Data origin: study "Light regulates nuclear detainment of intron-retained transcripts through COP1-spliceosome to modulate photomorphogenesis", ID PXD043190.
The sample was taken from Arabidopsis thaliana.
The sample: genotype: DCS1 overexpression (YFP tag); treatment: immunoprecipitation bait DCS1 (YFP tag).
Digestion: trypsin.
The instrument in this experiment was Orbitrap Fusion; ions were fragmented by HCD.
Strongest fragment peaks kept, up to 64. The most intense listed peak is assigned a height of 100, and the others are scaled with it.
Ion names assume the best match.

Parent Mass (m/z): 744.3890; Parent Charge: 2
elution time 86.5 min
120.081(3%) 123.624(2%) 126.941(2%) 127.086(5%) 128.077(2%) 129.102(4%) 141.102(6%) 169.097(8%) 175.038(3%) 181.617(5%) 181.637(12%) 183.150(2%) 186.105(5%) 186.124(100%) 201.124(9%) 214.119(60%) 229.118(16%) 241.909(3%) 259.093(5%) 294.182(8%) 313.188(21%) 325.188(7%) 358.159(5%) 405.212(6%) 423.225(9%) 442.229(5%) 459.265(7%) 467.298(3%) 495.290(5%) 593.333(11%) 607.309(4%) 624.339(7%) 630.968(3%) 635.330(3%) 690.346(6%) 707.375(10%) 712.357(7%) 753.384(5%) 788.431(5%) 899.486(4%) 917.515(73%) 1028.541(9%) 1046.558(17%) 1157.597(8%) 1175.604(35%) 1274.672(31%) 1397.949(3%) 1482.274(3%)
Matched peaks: 294.18 is y2 | 423.23 is y3 | 593.33 is y5 | 707.38 is y6 | 917.52 is y8 | 459.27 is y8^2 | 1046.56 is y9 | 1175.60 is y10 | 1274.67 is y11 | 214.12 is b2 | 313.19 is b3 | 442.23 is b4 | 129.10 is y1-18 | 405.21 is y3-18 | 690.35 is y6-17 | 1028.54 is y9-18 | 1157.60 is y10-18 | 186.12 is a2 | 201.12 is internal VE-28 | 229.12 is internal VE | 259.09 is internal EE | 325.19 is internal PLN | 624.34 is internal PLNGIE | 120.08 is imm F
Best match: NVVEEPLNGIEFK
Posterior probability: 99%
Molecular formula: C67H106N16O22 | Calculated mass: 1486.7668 Da | Matched intensity: 82% | Residues whose order the peaks leave open: N1-V2, P6-L7, G9-I10, F12-K13